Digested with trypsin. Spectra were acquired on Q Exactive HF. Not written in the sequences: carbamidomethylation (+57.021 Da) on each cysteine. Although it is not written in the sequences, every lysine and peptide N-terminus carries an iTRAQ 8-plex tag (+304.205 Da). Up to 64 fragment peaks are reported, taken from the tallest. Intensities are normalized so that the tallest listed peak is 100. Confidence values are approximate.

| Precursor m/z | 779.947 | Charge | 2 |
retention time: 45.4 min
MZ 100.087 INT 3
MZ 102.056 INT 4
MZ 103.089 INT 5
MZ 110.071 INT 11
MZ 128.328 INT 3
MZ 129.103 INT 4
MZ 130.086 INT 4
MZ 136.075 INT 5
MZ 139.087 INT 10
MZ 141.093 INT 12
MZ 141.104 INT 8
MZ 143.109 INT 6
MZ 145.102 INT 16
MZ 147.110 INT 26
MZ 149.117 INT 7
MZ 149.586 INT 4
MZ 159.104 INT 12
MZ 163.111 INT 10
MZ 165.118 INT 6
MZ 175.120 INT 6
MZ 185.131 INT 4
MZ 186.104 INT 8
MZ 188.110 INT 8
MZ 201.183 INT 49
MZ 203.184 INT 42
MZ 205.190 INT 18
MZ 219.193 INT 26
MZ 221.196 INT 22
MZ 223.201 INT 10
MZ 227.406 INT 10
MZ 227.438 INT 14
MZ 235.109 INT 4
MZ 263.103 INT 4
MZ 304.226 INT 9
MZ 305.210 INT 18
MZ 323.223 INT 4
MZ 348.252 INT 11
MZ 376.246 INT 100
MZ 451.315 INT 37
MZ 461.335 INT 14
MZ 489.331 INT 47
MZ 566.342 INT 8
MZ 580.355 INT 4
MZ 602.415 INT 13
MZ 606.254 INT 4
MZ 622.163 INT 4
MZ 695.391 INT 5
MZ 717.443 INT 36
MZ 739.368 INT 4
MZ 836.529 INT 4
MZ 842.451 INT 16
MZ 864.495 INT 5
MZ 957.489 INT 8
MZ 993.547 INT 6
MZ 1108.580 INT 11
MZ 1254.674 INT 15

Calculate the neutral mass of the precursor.
The m/z less the proton mass (1.00728), all multiplied by 2, is 1557.879 Da.

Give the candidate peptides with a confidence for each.
ALLDFEDK (confident, 99%)

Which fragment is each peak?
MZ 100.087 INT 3 [?]
MZ 102.056 INT 4 [immonium E]
MZ 103.089 INT 5 [?]
MZ 110.071 INT 11 [?]
MZ 128.328 INT 3 [?]
MZ 129.103 INT 4 [?]
MZ 130.086 INT 4 [?]
MZ 136.075 INT 5 [?]
MZ 139.087 INT 10 [?]
MZ 141.093 INT 12 [?]
MZ 141.104 INT 8 [?]
MZ 143.109 INT 6 [?]
MZ 145.102 INT 16 [?]
MZ 147.110 INT 26 [?]
MZ 149.117 INT 7 [?]
MZ 149.586 INT 4 [?]
MZ 159.104 INT 12 [?]
MZ 163.111 INT 10 [?]
MZ 165.118 INT 6 [?]
MZ 175.120 INT 6 [?]
MZ 185.131 INT 4 [?]
MZ 186.104 INT 8 [?]
MZ 188.110 INT 8 [?]
MZ 201.183 INT 49 [?]
MZ 203.184 INT 42 [?]
MZ 205.190 INT 18 [?]
MZ 219.193 INT 26 [?]
MZ 221.196 INT 22 [?]
MZ 223.201 INT 10 [?]
MZ 227.406 INT 10 [?]
MZ 227.438 INT 14 [?]
MZ 235.109 INT 4 [?]
MZ 263.103 INT 4 [DF internal]
MZ 304.226 INT 9 [?]
MZ 305.210 INT 18 [whole tag]
MZ 323.223 INT 4 [?]
MZ 348.252 INT 11 [a_1]
MZ 376.246 INT 100 [b_1]
MZ 451.315 INT 37 [y_1]
MZ 461.335 INT 14 [a_2]
MZ 489.331 INT 47 [b_2]
MZ 566.342 INT 8 [y_2]
MZ 580.355 INT 4 [?]
MZ 602.415 INT 13 [b_3]
MZ 606.254 INT 4 [?]
MZ 622.163 INT 4 [?]
MZ 695.391 INT 5 [y_3]
MZ 717.443 INT 36 [b_4]
MZ 739.368 INT 4 [?]
MZ 836.529 INT 4 [?]
MZ 842.451 INT 16 [y_4]
MZ 864.495 INT 5 [b_5]
MZ 957.489 INT 8 [y_5]
MZ 993.547 INT 6 [b_6]
MZ 1108.580 INT 11 [b_7]
MZ 1254.674 INT 15 [?]

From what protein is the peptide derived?
Major vault protein (MVP, A0A452DVK6), residues 125 to 132.